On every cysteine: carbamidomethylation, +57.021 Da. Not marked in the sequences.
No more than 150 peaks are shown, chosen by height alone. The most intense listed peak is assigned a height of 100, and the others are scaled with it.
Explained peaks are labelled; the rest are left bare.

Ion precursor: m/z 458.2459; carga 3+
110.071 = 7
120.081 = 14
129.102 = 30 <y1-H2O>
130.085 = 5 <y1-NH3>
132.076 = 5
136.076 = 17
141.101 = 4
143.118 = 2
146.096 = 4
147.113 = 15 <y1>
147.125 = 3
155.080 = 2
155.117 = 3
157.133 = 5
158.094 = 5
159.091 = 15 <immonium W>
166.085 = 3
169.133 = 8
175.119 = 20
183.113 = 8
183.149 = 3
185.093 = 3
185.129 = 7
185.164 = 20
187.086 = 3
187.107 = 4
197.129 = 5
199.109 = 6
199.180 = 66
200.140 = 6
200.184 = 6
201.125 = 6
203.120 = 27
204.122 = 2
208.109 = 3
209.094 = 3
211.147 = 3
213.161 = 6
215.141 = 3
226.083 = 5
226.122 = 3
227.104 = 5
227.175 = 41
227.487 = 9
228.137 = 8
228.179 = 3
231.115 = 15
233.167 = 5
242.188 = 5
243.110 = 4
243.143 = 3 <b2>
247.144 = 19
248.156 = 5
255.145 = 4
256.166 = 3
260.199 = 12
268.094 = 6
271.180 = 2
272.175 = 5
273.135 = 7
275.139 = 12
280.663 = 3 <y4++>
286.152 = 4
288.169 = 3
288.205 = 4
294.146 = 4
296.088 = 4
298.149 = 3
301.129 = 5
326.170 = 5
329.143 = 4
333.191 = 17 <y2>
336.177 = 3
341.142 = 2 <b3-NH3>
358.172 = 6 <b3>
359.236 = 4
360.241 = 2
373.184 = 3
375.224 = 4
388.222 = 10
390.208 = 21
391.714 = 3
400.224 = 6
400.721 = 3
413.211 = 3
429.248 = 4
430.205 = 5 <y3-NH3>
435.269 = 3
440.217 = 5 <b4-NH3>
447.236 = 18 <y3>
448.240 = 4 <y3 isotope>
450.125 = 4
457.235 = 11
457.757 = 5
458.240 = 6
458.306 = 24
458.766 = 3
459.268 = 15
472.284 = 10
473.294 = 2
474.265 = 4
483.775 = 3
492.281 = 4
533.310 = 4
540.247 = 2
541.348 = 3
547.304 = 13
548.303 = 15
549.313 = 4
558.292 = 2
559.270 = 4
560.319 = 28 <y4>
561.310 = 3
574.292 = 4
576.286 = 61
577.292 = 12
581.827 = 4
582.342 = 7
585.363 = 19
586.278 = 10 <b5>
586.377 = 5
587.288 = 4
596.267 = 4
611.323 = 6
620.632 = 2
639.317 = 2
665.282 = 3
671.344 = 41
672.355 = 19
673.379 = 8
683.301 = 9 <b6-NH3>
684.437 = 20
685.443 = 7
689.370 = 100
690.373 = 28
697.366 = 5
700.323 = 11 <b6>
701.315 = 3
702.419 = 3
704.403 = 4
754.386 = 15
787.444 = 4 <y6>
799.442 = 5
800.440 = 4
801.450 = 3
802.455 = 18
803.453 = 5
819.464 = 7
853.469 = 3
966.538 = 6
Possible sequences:
1. KNDVENILNWK: highly likely
Chemical formula: C61H97N17O19 | Precursor error: +0.9 ppm | Cleavages seen: 8 of 10 | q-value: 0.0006 | Protein match: Cytoplasmic aconitate hydratase (ACO1, Q0VCU1) | Location: 57-67 | Neutral mass: 1371.716 Da

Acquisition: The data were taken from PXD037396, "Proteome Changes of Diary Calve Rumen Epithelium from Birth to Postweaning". Organism: Bos taurus. Sample conditions: strain: Holstein; material: rumen epithelium. Proteins were proteolysed with trypsin. Which instrument and fragmentation? Q Exactive HF and HCD.